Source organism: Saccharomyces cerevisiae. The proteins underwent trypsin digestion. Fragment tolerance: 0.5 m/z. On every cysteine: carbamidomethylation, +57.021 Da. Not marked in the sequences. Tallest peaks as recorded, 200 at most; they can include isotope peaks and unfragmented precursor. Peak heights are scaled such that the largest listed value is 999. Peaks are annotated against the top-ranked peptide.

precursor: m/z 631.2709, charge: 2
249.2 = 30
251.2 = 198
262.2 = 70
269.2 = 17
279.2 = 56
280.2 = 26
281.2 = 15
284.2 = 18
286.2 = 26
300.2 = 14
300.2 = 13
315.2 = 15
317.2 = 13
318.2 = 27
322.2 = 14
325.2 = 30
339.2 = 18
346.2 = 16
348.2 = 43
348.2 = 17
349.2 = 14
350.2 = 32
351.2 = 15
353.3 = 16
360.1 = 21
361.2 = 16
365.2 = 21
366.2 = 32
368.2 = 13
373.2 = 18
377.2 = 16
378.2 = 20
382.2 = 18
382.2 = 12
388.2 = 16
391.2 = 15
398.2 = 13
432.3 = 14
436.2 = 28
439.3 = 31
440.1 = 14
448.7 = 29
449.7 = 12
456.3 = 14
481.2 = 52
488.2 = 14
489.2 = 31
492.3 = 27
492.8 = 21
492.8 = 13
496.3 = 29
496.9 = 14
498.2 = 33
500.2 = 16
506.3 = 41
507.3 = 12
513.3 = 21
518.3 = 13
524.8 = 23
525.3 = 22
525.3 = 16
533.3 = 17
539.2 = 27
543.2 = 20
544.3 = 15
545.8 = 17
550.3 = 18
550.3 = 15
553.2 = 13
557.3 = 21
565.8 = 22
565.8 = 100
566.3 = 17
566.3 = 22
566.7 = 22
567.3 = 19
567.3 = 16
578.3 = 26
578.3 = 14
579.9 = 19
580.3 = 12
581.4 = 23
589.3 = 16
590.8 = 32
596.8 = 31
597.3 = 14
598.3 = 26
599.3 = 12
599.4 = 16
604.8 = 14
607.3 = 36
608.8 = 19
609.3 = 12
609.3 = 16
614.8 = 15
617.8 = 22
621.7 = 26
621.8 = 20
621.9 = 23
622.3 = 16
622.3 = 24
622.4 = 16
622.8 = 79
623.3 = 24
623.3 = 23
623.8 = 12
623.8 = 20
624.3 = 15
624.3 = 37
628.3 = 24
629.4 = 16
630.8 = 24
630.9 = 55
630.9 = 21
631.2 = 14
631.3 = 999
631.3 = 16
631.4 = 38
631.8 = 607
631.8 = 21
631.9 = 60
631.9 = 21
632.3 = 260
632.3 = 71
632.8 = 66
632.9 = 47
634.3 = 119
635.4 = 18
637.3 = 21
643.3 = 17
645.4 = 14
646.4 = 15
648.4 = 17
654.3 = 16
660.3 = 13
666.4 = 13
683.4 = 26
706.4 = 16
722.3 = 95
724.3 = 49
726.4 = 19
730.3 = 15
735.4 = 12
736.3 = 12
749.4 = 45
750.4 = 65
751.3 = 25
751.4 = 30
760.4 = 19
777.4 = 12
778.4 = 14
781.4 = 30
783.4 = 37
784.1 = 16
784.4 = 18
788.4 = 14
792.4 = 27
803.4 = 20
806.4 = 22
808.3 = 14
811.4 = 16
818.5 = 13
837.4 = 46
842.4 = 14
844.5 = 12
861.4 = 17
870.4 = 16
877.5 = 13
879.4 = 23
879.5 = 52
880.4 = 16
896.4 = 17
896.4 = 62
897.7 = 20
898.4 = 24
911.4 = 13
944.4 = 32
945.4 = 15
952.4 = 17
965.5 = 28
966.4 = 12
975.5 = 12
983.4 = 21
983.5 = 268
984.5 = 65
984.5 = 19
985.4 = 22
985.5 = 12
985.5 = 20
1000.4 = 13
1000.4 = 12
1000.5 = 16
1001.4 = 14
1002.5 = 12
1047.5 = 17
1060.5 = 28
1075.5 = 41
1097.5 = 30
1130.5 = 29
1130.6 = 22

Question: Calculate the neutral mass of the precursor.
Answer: Evaluating 2 × (m/z − 1.00728) gives 1260.527 Da.

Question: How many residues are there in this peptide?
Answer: Length: 10 residues.

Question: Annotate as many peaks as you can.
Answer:
983.5  y8
251.2  a2
634.3  y5
565.8  y9++
262.2  y2
984.5  y8 iso1
896.4  y7
279.2  b2
749.4  y6
348.2  b3-H2O
506.3  y4
366.2  b3
489.2  y4-NH3
1097.5  b9-H2O
1130.5  y9
448.7  y7++
965.5  y8-H2O
622.3  parent-H2O++
628.3  b5
879.4  y7-NH3
360.1  y3-NH3
513.3  b4
635.4  y5 iso1
377.2  y3
1000.5  b8
488.2  y4-H2O
507.3  y4 iso1
966.4  y8-H2O iso1

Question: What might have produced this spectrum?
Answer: MFSFDKEDDK
Chance of being right: 0.99
Alternative assignments: -

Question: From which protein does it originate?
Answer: Intermembrane lipid transfer protein VPS13 (VPS13, Q07878), residues 2249 to 2258.

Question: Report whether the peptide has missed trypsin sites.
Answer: 1; cleavage was missed after K6.

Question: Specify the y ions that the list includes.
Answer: y2, y3, y4, y5, y6, y7, y8 and y9.

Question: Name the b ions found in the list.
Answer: b2, b3, b4, b5 and b8.